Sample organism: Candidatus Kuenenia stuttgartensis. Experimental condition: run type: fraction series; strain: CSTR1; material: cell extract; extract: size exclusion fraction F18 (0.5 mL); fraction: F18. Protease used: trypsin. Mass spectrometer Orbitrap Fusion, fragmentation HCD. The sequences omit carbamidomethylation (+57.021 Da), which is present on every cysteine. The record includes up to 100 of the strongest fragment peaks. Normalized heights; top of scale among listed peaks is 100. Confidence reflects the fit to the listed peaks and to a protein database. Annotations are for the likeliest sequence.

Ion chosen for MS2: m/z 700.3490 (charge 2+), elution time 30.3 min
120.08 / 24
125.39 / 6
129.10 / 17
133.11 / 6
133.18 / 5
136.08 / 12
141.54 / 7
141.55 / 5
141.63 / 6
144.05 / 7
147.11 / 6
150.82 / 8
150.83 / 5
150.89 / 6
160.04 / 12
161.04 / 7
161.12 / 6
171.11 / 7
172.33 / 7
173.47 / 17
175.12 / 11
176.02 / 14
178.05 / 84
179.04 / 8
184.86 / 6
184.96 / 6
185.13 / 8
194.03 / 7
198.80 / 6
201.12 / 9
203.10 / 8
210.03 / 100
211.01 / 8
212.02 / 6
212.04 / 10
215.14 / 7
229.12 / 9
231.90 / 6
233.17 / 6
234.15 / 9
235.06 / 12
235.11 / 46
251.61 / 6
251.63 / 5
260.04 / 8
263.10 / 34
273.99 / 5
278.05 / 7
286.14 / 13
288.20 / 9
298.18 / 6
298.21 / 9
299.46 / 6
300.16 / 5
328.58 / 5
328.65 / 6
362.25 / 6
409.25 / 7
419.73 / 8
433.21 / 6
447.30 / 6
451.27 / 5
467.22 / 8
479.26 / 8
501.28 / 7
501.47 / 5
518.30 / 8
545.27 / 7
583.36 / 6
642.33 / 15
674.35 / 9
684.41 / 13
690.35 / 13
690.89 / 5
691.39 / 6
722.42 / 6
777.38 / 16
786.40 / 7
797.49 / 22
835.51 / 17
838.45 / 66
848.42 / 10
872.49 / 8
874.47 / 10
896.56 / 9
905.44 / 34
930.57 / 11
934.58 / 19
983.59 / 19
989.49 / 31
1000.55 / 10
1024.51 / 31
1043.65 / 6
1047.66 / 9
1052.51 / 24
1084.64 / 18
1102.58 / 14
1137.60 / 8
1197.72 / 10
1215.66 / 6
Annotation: 147.11 [y_1] | 479.26 [y_4] | 642.33 [y_5] | 838.45 [y_7] | 419.73 [y_7++] | 1024.51 [y_9] | 1137.60 [y_10] | 263.10 [b_2] | 433.21 [b_4] | 129.10 [y_1-H2O] | 235.11 [a_2] | 300.16 [internal LGE] | 545.27 [internal PVYNA] | 120.08 [imm F] | 136.08 [imm Y]
Assignment: DFLGEPVYNAFK
Match probability: 99%
Close rivals: none
Precursor mass error: +1.1 ppm
Explained intensity: 23%
Bond coverage: 7 of 11
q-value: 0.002
Species: Kuenenia stuttgartiensis
Peptide ends: one end was not made by the enzyme